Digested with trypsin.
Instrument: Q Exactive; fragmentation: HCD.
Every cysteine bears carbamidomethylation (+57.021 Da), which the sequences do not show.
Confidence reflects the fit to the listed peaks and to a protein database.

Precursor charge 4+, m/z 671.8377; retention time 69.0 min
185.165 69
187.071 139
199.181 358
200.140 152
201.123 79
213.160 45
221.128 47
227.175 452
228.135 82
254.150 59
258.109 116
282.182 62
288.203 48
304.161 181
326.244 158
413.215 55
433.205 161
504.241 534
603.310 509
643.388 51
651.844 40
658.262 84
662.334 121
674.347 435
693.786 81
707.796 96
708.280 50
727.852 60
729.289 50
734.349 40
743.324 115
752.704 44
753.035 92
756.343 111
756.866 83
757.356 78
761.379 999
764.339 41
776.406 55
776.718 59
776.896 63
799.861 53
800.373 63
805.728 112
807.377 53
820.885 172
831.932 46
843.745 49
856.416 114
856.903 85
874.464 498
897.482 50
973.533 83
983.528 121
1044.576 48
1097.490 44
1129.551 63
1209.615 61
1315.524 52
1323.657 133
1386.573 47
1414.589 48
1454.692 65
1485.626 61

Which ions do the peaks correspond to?
304.161 = y2; 433.205 = y3; 504.241 = y4; 603.310 = y5; 674.347 = y6; 761.379 = y7; 874.464 = y8; 973.533 = y9; 1044.576 = y10; 227.175 = b2; 326.244 = b3; 983.528 = b8; 1209.615 = b10; 1323.657 = b12; 662.334 = b12²⁺; 1454.692 = b13; 727.852 = b13²⁺; 820.885 = b15²⁺; 199.181 = a2; 185.165 = int LV-CO; 187.071 = int EG; 201.123 = int LS; 213.160 = int LV; 258.109 = int GEA

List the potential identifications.
ILVIEDHYPEGGMGEAVLSAVAEER
Probability correct: 0.99

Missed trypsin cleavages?
No, none.

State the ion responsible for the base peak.
The identity of the m/z 761.379 peak is y7: the last 7 residues (SAVAEER), charge 1+.

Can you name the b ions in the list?
b2, b3, b8, b10, b12, b13 and b15.

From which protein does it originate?
transketolase (PSYICH_LOCUS14143, A0A9P0DD90), residues 555 to 579.